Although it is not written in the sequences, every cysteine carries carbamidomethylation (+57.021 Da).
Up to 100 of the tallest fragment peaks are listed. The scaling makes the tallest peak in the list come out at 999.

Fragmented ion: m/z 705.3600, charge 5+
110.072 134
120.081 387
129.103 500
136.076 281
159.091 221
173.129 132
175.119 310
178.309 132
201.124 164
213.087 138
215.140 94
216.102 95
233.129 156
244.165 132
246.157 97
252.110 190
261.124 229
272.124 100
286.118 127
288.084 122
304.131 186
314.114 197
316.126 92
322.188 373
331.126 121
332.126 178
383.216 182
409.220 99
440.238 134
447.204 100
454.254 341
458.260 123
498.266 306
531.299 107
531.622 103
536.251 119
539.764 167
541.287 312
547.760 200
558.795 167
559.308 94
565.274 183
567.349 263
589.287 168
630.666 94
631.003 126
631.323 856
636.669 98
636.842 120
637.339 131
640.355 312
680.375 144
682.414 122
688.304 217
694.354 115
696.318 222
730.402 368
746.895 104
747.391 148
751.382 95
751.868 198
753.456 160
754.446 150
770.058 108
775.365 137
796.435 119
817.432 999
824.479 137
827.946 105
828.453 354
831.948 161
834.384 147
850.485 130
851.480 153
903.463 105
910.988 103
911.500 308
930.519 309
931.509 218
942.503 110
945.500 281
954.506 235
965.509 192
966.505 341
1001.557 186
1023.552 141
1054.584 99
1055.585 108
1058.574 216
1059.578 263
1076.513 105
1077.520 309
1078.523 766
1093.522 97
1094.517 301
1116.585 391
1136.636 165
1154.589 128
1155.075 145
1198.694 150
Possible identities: {"NHSHLWKPLLHEVATGSLDDGVDALSYLAHAR": "90%"}
Mods: none; Calculated monoisotopic mass: 3521.7804 Da; Bond coverage: 22 of 31; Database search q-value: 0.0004; Measured neutral mass: 3521.764 Da; Stretches of unproven order: N1-H2, S3-L5, P8-E12, T15-G16, Y27-L28
Annotated peaks: 817.432 [y7] | 1116.585 [y10] | 322.188 [int LAH] | 730.402 [y6] | 454.254 [y4] | 175.119 [y1] | 930.519 [y8] | 498.266 [b12^3] | 945.500 [b17-H2O^2] | 136.076 [immonium Y] | 954.506 [b17^2] | 159.091 [immonium W] | 751.868 [y14^2] | 252.110 [b2] | 1001.557 [y9] | 383.216 [y3] | 589.287 [b5] | 558.795 [y10^2] | 831.948 [b14^2] | 747.391 [b12^2 M+1] | 775.365 [b6] | 110.072 [immonium H] | 637.339 [y12^2 M+1] | 1154.589 [b21^2] | 288.084 [int DDG] | 636.842 [y12^2] | 796.435 [b13^2] | 694.354 [y13^2] | 770.058 [b21^3] | 903.463 [b7] | 746.895 [b12^2] | 910.988 [b16^2] | 272.124 [int DGV] | 409.220 [y7^2] | 636.669 [b17^3] | 246.157 [y2]

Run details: The proteins had been digested by trypsin. Which instrument and fragmentation? Orbitrap Fusion Lumos and HCD.